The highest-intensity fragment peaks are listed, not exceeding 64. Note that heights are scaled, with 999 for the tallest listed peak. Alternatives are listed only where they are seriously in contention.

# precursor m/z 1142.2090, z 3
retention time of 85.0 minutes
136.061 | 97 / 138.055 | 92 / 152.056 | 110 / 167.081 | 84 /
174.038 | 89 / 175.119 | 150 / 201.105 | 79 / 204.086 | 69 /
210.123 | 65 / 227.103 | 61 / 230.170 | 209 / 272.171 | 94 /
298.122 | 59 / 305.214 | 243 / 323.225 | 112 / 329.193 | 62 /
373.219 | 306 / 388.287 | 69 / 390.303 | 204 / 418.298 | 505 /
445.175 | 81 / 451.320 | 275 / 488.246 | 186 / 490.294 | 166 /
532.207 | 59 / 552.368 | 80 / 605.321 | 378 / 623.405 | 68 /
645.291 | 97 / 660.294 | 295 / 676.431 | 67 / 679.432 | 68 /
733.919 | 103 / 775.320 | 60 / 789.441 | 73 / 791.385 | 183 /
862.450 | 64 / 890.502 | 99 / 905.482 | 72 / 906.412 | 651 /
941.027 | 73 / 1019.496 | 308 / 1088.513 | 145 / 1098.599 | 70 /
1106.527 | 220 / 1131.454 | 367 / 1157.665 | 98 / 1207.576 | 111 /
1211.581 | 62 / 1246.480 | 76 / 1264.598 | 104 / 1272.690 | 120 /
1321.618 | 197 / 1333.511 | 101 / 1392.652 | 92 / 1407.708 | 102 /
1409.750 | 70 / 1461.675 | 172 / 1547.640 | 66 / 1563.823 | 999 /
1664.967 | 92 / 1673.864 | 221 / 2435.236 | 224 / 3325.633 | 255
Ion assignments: {"175.119": "y1 +R", "272.171": "y2 +P", "373.219": "y3 +T", "488.246": "y4 +D", "660.294": "y6 +GD", "775.320": "y7 +D", "418.298": "b1 +[TMTpro]-L", "905.482": "b6", "733.919": "b8²⁺ +K[TMTpro]E", "1664.967": "b10 +VV", "890.502": "b11²⁺ +D", "941.027": "b12²⁺ +T", "1098.599": "b15²⁺ +LSN[Deamidated]", "1131.454": "y11-H3PO4", "1246.480": "y12-H3PO4", "1333.511": "y13-H3PO4", "1547.640": "y15-H3PO4", "1211.581": "y20-H3PO4²⁺", "390.303": "a1", "305.214": "tag ion"}
Possible peptides:
* [TMTpro]-LPSSTDK[TMTpro]EVVDTLSN[Deamidated]GS[Phospho]ETDGDDTPR - 0.90
Error: -0.3 ppm
From protein: Trafficking protein particle complex subunit 12 (Trappc12, Q8K2L8)
Protein positions: 112-137
Organism: Mus musculus
Precursor neutral mass: 3423.605 Da

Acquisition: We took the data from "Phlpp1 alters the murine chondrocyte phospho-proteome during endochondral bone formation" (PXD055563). The sample is from Mus musculus. Conditions of this sample: material: chondrocytes; extract: phosphopeptide enriched (Fe-NTA); fraction: 06. Cleavage enzyme: trypsin. Instrument | Orbitrap Fusion Lumos.